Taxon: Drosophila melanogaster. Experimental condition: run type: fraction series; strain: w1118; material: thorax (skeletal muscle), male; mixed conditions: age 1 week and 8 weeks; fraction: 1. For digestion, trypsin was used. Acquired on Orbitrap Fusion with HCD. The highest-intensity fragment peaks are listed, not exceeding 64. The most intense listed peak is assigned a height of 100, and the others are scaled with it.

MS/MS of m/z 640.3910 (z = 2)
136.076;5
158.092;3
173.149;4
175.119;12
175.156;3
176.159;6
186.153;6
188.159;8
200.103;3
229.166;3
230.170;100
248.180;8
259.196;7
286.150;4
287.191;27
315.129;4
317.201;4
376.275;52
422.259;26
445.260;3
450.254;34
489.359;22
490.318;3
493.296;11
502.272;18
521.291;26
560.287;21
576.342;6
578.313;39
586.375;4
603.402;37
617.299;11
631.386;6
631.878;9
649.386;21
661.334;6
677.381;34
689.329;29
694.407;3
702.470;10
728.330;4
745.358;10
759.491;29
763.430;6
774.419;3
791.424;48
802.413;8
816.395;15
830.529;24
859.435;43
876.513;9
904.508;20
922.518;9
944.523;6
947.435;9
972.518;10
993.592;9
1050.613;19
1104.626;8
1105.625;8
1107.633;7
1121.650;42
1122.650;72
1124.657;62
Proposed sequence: [+229.1629]-GYAGVNLK[+229.1629]
Posterior probability: 99%
Modifications: a TMT 6/10/11-plex tag on the N-terminus and a TMT 6/10/11-plex tag on K8 | Monoisotopic mass: 1278.7702 Da | Bond coverage: 7 of 7 | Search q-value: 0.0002 | Protein match: Regucalcin (smp-30, H8F4T3) | Residues: 298-305 | Protein's organism: Drosophila melanogaster
Peak labels: 136.076 is imm Y | 230.170 is tag ion | 259.196 is a1 | 287.191 is b1 | 376.275 is y1 | 422.259 is a2 | 450.254 is b2 | 489.359 is y2 | 493.296 is a3 | 521.291 is b3 | 578.313 is b4 | 586.375 is y3-NH3 | 603.402 is y3 | 631.386 is precursor-H2O 2+ | 631.878 is precursor-NH3 2+ | 649.386 is a5 | 677.381 is b5 | 702.470 is y4 | 759.491 is y5 | 763.430 is a6 | 791.424 is b6 | 830.529 is y6 | 876.513 is a7 | 904.508 is b7 | 993.592 is y7
Probably co-isolated: [+229.1629]-SQDELGLMAQDAQQR (3+), giving 175.119 is y1 | 445.260 is b2 | 502.272 is y4 | 560.287 is b3 | 617.299 is y5 | 689.329 is b4 | 745.358 is y6 | 802.413 is b5 | 816.395 is y7 | 859.435 is b6 | 947.435 is y8 | 972.518 is b7